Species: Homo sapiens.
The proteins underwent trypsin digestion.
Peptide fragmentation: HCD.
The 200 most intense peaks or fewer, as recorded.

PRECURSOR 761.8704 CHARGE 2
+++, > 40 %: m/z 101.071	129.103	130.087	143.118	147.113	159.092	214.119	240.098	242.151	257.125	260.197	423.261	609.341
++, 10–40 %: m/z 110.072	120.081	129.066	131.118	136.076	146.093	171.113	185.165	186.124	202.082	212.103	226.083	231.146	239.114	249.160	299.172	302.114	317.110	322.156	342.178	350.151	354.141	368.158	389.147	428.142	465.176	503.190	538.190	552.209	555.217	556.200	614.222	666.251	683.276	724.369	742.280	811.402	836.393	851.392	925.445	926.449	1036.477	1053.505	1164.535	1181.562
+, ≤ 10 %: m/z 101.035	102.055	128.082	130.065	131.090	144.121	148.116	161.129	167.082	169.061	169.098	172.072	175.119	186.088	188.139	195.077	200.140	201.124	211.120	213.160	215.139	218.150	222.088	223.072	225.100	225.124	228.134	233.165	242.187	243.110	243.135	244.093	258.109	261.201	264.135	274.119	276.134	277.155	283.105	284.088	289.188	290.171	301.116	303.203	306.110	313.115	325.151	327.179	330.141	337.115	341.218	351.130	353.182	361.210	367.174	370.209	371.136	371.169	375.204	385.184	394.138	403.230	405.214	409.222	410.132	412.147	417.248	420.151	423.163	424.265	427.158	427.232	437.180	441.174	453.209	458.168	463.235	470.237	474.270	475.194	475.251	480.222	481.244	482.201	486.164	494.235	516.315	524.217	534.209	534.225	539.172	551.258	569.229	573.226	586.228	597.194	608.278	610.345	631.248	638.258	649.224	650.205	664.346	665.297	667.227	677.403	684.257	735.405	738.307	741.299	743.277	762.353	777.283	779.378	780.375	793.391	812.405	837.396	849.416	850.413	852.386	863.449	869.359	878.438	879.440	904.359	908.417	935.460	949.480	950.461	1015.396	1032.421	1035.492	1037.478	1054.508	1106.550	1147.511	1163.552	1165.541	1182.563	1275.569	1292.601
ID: [Carbamyl]-GLQQQNSDWYLK (prob. 0.99)
PTMs: carbamylation on the N-terminus | Calculated mass: 1521.7212 Da | Explained intensity: 44% | Cleavages seen: 11 of 11 | From protein: Ras GTPase-activating-like protein IQGAP1 (IQGAP1, P46940) | Residues: 337-348 | Taxon: Homo sapiens | Stretches of unproven order: none
Peak assignments: {"147.11": "y1", "260.20": "y2", "423.26": "y3", "609.34": "y4", "724.37": "y5", "811.40": "y6", "925.45": "y7", "1053.51": "y8", "1181.56": "y9", "101.04": "b1", "214.12": "b2", "342.18": "b3", "470.24": "b4", "129.10": "y1-H2O", "130.09": "y1-NH3", "242.19": "y2-H2O", "793.39": "y6-H2O", "908.42": "y7-NH3", "1035.49": "y8-H2O", "1036.48": "y8-NH3", "1163.55": "y9-H2O", "1164.54": "y9-NH3", "1292.60": "y10-NH3", "325.15": "b3-NH3", "453.21": "b4-NH3", "186.12": "a2", "317.11": "int NSD", "330.14": "int QNS", "370.21": "int LQQ", "371.14": "int SDW-H2O", "371.17": "int QQN", "385.18": "int QQQ", "389.15": "int SDW", "463.24": "int WYL", "465.18": "int DWY", "503.19": "int NSDW", "552.21": "int SDWY", "101.07": "Imm-Q", "136.08": "Imm-Y", "159.09": "Imm-W", "131.09": "y1-NH3 iso1", "148.12": "y1 iso1", "261.20": "y2 iso1", "424.27": "y3 iso1", "610.35": "y4 iso1", "812.41": "y6 iso1", "926.45": "y7 iso1", "1037.48": "y8-NH3 iso1", "1054.51": "y8 iso1", "1165.54": "y9-NH3 iso1", "1182.56": "y9 iso1"}